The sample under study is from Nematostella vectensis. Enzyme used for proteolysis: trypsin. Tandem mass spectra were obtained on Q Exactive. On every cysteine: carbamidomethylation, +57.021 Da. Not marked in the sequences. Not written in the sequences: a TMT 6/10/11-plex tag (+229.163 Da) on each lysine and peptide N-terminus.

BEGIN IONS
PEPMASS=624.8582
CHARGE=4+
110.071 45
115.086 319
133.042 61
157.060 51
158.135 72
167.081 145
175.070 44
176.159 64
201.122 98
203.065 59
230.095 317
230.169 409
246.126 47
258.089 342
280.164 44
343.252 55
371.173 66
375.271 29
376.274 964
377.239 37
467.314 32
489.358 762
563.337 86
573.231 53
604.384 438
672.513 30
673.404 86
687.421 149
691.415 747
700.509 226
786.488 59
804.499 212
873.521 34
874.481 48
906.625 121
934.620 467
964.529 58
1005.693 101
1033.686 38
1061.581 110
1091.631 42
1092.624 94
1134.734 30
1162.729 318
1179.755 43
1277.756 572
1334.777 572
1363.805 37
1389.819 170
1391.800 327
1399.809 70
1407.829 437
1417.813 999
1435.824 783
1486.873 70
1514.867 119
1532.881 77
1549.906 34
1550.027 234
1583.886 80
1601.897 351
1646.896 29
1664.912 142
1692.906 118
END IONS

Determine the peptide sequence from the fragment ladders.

Precursor record: m/z 624.8582 | charge 4+ | neutral mass 2495.404 Da.

y-ion series, C-terminus onward, starting at 19.018 (water plus a proton):
y1 376.274: +357.256 = K(+229.16)
y2 489.358: +113.084 = L/I
y3 604.384: +115.026 = D
y4 691.415: +87.031 = S
y5 804.499: +113.084 = L/I
y6 964.529: +160.030 = C(+57.02)
y7 1061.581: +97.052 = P
Last y ion to whole peptide (MH+): 1434.83 = residues not identified by this step

b-ion ladder, read starting at the N-terminus, from a single proton (1.007):
b1 343.252: +342.245 = L/I with the terminal +229.16
b2 700.509: +357.257 = K(+229.16)
b4 934.620: +234.111 = a gap that could be A + Y, or F + S, or H + P
b5 1033.686: +99.066 = V
b6 1162.729: +129.043 = E
b7 1277.756: +115.027 = D
b8 1334.777: +57.021 = G
b9 1435.824: +101.047 = T
b10 1532.881: +97.057 = P
b11 1692.906: +160.025 = C(+57.02)

Sequence with mass gaps: LK(234.111 Da)VEDGTPCLSDLK. Each L may be isoleucine.

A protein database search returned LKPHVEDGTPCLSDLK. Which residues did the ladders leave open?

PH accounts for the 234.111 gap (calc. 234.112).
The peptide's calculated mass is 2495.403 Da.

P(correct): 0.99
Fragment assignments:
376.274 → y_1
489.358 → y_2
604.384 → y_3
691.415 → y_4
804.499 → y_5
964.529 → y_6
1061.581 → y_7
343.252 → b_1
700.509 → b_2
934.620 → b_4
1033.686 → b_5
1162.729 → b_6
1277.756 → b_7
1334.777 → b_8
1435.824 → b_9
1532.881 → b_10
1692.906 → b_11
673.404 → y_4-H2O
786.488 → y_5-H2O
1417.813 → b_9-H2O
1514.867 → b_10-H2O
672.513 → a_2
906.625 → a_4
1005.693 → a_5
1134.734 → a_6
1407.829 → a_9
1664.912 → a_11
175.070 → SD-CO internal
201.122 → LS internal
203.065 → SD internal
230.095 → PC-CO internal
258.089 → PC internal
371.173 → PCL internal
573.231 → PCLSD internal
110.071 → imm H
133.042 → imm C(cam)
230.169 → tag ion